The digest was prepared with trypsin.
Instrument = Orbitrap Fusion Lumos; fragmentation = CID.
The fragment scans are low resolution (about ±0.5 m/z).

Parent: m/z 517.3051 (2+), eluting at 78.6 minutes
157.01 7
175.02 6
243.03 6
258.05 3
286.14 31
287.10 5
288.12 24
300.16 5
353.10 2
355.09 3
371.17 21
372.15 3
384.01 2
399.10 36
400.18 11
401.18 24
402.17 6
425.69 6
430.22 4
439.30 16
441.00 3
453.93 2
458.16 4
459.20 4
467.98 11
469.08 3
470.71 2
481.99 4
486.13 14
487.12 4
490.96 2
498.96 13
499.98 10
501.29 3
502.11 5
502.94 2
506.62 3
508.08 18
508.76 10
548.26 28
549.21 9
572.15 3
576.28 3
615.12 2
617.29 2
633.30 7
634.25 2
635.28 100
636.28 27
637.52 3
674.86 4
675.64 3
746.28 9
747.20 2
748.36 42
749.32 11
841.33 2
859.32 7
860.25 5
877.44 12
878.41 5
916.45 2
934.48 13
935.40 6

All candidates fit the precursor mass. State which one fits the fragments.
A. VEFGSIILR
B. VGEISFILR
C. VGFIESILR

Answer: B, VGEISFILR.

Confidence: firm
Annotated peaks:
- y1, 175.02
- y2, 288.12
- y3, 401.18
- y4, 548.26
- y5, 635.28
- y6, 748.36
- y7, 877.44
- y7(2+), 439.30
- y8, 934.48
- y8(2+), 467.98
- b3, 286.14
- b4, 399.10
- b5, 486.13
- b6, 633.30
- b7, 746.28
- y5-18, 617.29
- y8-18, 916.45
- b8-18, 841.33
- a3, 258.05
- a4, 371.17
- a5, 458.16
- p-18(2+), 508.08
- b4 13C, 400.18
- y3 13C, 402.17
- b5 13C, 487.12
- y4 13C, 549.21
- b6 13C, 634.25
- y5 13C, 636.28
- b7 13C, 747.20
- y6 13C, 749.32
- y7 13C, 878.41
- y8 13C, 935.40